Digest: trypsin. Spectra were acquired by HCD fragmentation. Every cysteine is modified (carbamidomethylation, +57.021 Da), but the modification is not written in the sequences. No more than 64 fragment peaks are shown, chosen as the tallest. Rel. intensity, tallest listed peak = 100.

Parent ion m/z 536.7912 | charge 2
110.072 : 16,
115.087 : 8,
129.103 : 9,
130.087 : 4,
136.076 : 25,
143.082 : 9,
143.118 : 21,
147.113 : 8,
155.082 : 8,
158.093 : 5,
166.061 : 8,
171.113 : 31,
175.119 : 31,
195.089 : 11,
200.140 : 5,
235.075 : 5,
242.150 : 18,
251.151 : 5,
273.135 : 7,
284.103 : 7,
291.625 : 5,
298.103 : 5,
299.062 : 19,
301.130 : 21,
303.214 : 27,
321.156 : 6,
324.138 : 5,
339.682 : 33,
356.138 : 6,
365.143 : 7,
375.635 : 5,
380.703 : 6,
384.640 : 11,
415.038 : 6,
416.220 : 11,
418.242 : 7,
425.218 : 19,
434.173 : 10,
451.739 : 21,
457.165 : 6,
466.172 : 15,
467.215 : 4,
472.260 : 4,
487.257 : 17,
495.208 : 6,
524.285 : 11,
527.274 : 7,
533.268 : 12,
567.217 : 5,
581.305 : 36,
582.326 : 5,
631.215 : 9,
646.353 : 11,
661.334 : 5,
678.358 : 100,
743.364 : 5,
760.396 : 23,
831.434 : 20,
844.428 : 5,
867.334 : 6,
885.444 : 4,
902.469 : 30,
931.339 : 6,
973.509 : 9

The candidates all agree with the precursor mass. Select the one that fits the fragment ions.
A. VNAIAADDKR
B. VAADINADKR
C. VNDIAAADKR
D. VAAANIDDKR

Choice D (VAAANIDDKR). Number of matched b and y ions: 6 for A, 11 for B, 5 for C and 15 for D.

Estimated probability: 0.99
Marked peaks: 143.118: a2; 158.093: y1-NH3; 171.113: b2; 175.119: y1; 242.150: b3; 303.214: y2; 380.703: y6²⁺; 416.220: y7²⁺; 418.242: y3; 451.739: y8²⁺; 487.257: y9²⁺; 533.268: y4; 646.353: y5; 743.364: y6-NH3; 760.396: y6; 831.434: y7; 885.444: y8-NH3; 902.469: y8; 973.509: y9